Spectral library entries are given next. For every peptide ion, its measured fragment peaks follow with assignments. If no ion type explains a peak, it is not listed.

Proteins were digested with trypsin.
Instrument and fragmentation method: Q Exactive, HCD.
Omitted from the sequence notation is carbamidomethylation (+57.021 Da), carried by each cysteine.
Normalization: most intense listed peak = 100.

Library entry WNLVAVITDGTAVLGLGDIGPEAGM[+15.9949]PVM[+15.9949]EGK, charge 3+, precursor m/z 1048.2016
227.1023 = 15 "internal-PE"
228.1339 = 10 "internal-NL"
284.1026 = 26 "b(2)-NH3"
284.1227 = 10 "internal-GPE"
284.1962 = 8 "internal-LVA"
286.1392 = 9 "internal-LGD"
298.1395 = 10 "internal-PEA"
301.1290 = 56 "b(2)"
315.1658 = 11 "y(3)-H2O"
327.2015 = 12 "internal-NLV"
333.1768 = 15 "y(3)"
343.1609 = 17 "internal-GLGD"
355.1607 = 7 "internal-GPEA"
398.2392 = 15 "internal-NLVA"
414.2128 = 43 "b(3)"
416.2138 = 15 "y(4)-CH4SO"
473.2058 = 8 "internal-PVM[+15.9949]E"
480.2120 = 27 "y(4)"
502.1966 = 8 "internal-PEAGM[+15.9949]"
513.2814 = 17 "b(4)"
567.2914 = 14 "b(5)-NH3"
584.3179 = 25 "b(5)"
589.2634 = 27 "y(11)^2+"
612.3334 = 48 "y(6)-CH4SO"
617.7747 = 9 "y(12)^2+"
618.2762 = 9 "y(12)^2+ iso1"
655.3901 = 7 "a(6)"
666.3580 = 19 "b(6)-NH3"
676.3324 = 100 "y(6)"
683.3872 = 35 "b(6)"
779.4402 = 9 "b(7)-NH3"
796.4736 = 12 "b(7)"
816.3907 = 21 "y(8)-CH4SO"
880.3892 = 29 "y(8)"
887.4305 = 19 "y(9)-CH4SO"
897.5146 = 7 "b(8)"
951.4270 = 20 "y(9)"
1113.5188 = 32 "y(11)-CH4SO"
1170.5410 = 42 "y(12)-CH4SO"
1177.5225 = 38 "y(11)"
1223.6410 = 9 "b(12)-H2O"
1224.6417 = 9 "b(12)-H2O iso1"
1234.5430 = 53 "y(12)"
1241.6486 = 7 "b(12)"
1340.7183 = 8 "b(13)"
1341.7217 = 9 "b(13) iso1"
1347.6254 = 11 "y(13)"
1455.6788 = 13 "y(15)-CH4SO"
1519.6759 = 14 "y(15)"
1689.7742 = 9 "y(17)"
Chance of being right: 99%

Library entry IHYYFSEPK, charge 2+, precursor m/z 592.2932
84.0448 = 4 "E-H2O immonium"
84.0813 = 22 "K-NH3 immonium"
86.0969 = 30 "L/I immonium"
101.1077 = 4 "K immonium"
102.0553 = 6 "E immonium"
110.0715 = 72 "H immonium"
120.0810 = 10 "F immonium"
129.1023 = 30 "y(1)-H2O"
130.0863 = 7 "y(1)-NH3"
136.0756 = 22 "Y immonium"
147.1127 = 23 "y(1)"
207.1125 = 4 "internal-FS-CO"
223.1552 = 28 "a(2)"
226.1548 = 20 "y(2)-H2O"
227.1389 = 2 "y(2)-NH3"
235.1079 = 3 "internal-FS"
244.1654 = 100 "y(2)"
251.1500 = 83 "b(2)"
273.1343 = 14 "internal-HY-CO"
283.1442 = 3 "internal-YF-CO"
299.1387 = 8 "internal-YY-CO"
301.1292 = 19 "internal-HY"
311.1383 = 3 "internal-YF"
327.1337 = 13 "internal-YY"
346.1399 = 5 "internal-FSE-H2O"
355.1973 = 10 "y(3)-H2O"
364.1503 = 4 "internal-FSE"
373.2085 = 3 "y(3)"
414.2131 = 24 "b(3)"
460.2398 = 9 "y(4)"
464.1922 = 4 "internal-HYY"
474.2019 = 3 "internal-YYF"
527.2131 = 2 "internal-YFSE"
535.7505 = 32 "y(8)^2+"
577.2792 = 4 "b(4)"
607.3079 = 9 "y(5)"
611.2606 = 2 "internal-HYYF"
724.3438 = 3 "b(5)"
770.3713 = 19 "y(6)"
933.4348 = 37 "y(7)"
Chance of being right: 99%